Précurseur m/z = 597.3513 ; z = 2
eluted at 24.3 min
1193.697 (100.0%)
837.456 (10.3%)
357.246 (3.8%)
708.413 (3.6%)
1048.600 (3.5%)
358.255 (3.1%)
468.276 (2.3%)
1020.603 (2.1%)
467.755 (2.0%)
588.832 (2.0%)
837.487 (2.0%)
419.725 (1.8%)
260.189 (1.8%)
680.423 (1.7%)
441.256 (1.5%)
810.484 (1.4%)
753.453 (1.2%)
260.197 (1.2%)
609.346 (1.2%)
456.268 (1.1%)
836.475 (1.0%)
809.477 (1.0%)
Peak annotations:
y2+ +LK: 260.197
y3+ +P: 357.246
y7+: 753.453
b4+: 441.256
b6+ +PA: 609.346
b7+ +V: 708.413
b8+ +E: 837.456
b9++ +P: 467.755
y4-H2O+: 468.276
a7+: 680.423
p+: 1193.697
Leading candidate: NGLRPAVEPLK
Reliability: 99%
Elemental formula: C53H92N16O15
Monoisotopic mass: 1192.6928 Da
Mass error: -4.0 ppm
Share of listed intensity explained: 86%
Bonds covered: 5 of 10
Precursor neutral mass: 1192.688 Da
Specificity: one end was not made by the enzyme

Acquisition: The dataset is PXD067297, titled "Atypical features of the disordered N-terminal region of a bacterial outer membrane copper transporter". Organism(s): Caulobacter vibrioides NA1000. Sample details: strain: NA1000; medium: PYE. Protease for the digest: trypsin. MS instrument: timsTOF Pro.